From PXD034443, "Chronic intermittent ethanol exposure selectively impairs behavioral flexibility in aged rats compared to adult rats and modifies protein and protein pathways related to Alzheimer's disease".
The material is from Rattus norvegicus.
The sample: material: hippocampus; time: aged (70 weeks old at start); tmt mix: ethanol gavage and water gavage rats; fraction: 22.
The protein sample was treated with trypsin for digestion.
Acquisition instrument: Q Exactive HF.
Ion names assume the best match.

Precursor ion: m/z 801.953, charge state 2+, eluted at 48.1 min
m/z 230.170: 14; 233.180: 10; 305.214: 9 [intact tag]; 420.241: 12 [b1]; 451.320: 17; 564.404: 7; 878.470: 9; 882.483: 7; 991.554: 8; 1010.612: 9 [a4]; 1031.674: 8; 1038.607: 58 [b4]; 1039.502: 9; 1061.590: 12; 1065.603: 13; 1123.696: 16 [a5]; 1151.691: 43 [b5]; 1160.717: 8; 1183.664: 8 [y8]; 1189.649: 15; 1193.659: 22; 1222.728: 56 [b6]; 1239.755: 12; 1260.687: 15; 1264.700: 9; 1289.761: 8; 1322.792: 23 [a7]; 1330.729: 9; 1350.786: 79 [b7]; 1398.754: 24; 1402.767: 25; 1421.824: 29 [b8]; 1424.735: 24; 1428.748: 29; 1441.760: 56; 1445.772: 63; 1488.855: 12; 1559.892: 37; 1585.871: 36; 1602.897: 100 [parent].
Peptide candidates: {"(tmtpro)-DK(tmtpro)GEIAQAY": "99%"}
Elemental formula: C59[13C]14H117N13[15N]4O22; Monoisotopic mass: 1601.8910 Da; Cleavages seen: 6 of 8; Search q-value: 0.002; Organism: Rattus norvegicus; Precursor neutral mass: 1601.891 Da